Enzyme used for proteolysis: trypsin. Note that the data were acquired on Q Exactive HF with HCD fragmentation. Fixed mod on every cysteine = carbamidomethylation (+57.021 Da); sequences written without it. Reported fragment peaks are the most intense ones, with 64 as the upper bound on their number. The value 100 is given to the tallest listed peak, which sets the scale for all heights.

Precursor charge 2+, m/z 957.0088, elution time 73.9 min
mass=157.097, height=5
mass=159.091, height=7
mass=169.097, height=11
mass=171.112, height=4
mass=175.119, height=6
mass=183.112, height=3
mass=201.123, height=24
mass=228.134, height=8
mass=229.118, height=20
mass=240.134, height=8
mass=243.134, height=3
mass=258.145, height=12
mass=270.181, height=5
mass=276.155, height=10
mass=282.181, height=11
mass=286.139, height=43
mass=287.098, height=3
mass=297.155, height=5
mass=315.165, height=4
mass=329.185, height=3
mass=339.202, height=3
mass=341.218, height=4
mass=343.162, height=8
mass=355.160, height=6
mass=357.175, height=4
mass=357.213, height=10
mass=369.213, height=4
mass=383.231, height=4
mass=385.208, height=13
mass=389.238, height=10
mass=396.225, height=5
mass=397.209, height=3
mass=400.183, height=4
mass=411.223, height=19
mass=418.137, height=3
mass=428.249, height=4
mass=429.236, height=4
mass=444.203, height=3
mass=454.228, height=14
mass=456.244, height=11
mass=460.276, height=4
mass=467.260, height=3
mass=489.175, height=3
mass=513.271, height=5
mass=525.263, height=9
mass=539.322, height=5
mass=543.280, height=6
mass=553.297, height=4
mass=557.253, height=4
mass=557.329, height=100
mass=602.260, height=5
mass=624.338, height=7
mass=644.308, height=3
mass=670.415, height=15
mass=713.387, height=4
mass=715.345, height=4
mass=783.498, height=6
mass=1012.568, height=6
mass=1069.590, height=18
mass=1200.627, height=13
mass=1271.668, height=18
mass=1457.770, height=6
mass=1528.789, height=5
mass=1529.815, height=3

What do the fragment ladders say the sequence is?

Since the precursor at m/z 957.0088 has charge 2+, its neutral mass is 1912.003 Da.

The y-ion series, read from the C-terminus, with a start of 19.018 (water plus a proton):
y2 276.155: +257.137 = possibly E + K, or R + T (order not shown)
y3 389.238: +113.083 = L/I
y4 460.276: +71.038 = A
y5 557.329: +97.053 = P
y6 670.415: +113.086 = L/I
y7 783.498: +113.083 = L/I
y 1012.568: +229.070 = possibly D + N (order not shown)
y 1069.590: +57.022 = G
y 1200.627: +131.037 = M
y 1271.668: +71.041 = A
y 1457.770: +186.102 = possibly S + V (order not shown)
y 1528.789: +71.019 = A
Gap from the last y ion to MH+: 384.22 = a gap of unknown composition

b ladder (N-terminus first), start = proton (1.007):
b2 229.118: +228.111 = possibly D + L/I, or E + V, or M + P (order not shown)
b3 286.139: +57.021 = G
b4 385.208: +99.069 = V
b5 456.244: +71.036 = A
b6 543.280: +87.036 = S
b8 713.387: +170.107 = possibly A + V, or G + L/I (order not shown)

Across the two ladders, b 543.280 to the complement of y 1271.668: 99.07 = V

The steps fix {228.111}GVASVAMG{229.070}LLPAL{257.137}, where a mass stands for residues that they leave open. Any L could be I.

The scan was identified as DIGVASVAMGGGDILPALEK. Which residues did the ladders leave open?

228.111: DI, 228.111 by calculation
229.070: GGD, 229.070 by calculation
257.137: EK, 257.138 by calculation
The whole peptide comes to 1911.998 Da, against 1912.003 measured.

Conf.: 99%
Peak identities: int GV = 157.097; int PA = 169.097; int IG = 171.112; a2 = 201.123; int GVA = 228.134; b2 = 229.118; int LE = 243.134; a3 = 258.145; int IGV = 270.181; y2 = 276.155; int LPA = 282.181; b3 = 286.139; int GGGD = 287.098; int GVAS = 315.165; int IGVA = 341.218; int GGDI = 343.162; a4 = 357.213; b4 = 385.208; y3 = 389.238; int PALE = 411.223; a5 = 428.249; b5 = 456.244; y4 = 460.276; b6-H2O = 525.263; y5-H2O = 539.322; b6 = 543.280; y5 = 557.329; b7-H2O = 624.338; y6 = 670.415; b8 = 713.387; y7 = 783.498; y10 = 1012.568; y11 = 1069.590; y12 = 1200.627; y13 = 1271.668; y15 = 1457.770; y16 = 1528.789